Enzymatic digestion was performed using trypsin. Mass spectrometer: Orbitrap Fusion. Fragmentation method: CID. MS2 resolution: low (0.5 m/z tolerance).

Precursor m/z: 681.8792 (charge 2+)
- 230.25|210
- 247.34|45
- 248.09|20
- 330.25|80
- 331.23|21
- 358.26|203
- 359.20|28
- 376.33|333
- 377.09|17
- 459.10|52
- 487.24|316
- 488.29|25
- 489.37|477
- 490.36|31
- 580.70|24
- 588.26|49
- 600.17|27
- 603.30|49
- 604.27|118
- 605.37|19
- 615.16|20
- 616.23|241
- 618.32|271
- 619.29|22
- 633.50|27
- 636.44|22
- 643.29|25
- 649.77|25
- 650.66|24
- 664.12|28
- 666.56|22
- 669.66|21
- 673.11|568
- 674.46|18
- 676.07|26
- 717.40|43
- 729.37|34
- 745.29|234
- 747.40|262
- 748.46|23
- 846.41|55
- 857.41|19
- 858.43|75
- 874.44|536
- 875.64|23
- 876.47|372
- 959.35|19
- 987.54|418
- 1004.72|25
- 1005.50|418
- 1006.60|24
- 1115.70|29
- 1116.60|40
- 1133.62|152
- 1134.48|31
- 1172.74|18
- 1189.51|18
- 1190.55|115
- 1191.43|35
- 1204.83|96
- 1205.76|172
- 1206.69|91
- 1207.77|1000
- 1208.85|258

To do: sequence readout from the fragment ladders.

The precursor at m/z 681.8792, charge 2+, has a neutral mass of 1361.744 Da.

The y series goes from the C-terminus, and its starting value is water plus a proton (19.018):
y1 376.33: +357.31 = K(+229.16)
y2 489.37: +113.04 = L/I
y3 618.32: +128.95 = E
y4 747.40: +129.08 = E
y5 876.47: +129.07 = E
y6 1005.50: +129.03 = E
Interval from the last y ion to the full peptide (MH+): 357.25 = Q with the terminal +229.16

Here is the b series, read from the N-terminus and starting from a proton (1.007):
b2 487.24: +486.23 = tentatively A + W, or C(+57.02) + P, or E + Q, or R + T, after taking off the terminal +229.16, order unknown
b3 616.23: +128.99 = E
b4 745.29: +129.06 = E
b5 874.44: +129.15 = E
b6 987.54: +113.10 = L/I
Last b ion to MH+ minus water: 357.20 = K(+229.16)

(tmt)-QEEEEIK(tmt), calculated mass 1361.744 Da, is the peptide that was matched. The ladders do not distinguish L from I.

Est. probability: 99%
Marked peaks: y1 376.33 | y2 489.37 | y3 618.32 | y4 747.40 | y5 876.47 | y6 1005.50 | b2 487.24 | b3 616.23 | b4 745.29 | b5 874.44 | b6 987.54 | y4-H2O 729.37 | y5-H2O 858.43 | b5-NH3 857.41 | a1 330.25 | a3 588.26 | a4 717.40 | a5 846.41 | b1 or y1-H2O 358.26 | parent-H2O^2 673.11 | b2 iso1 488.29 | y2 iso1 490.36 | y3 iso1 619.29 | y4 iso1 748.46 | y6 iso1 1006.60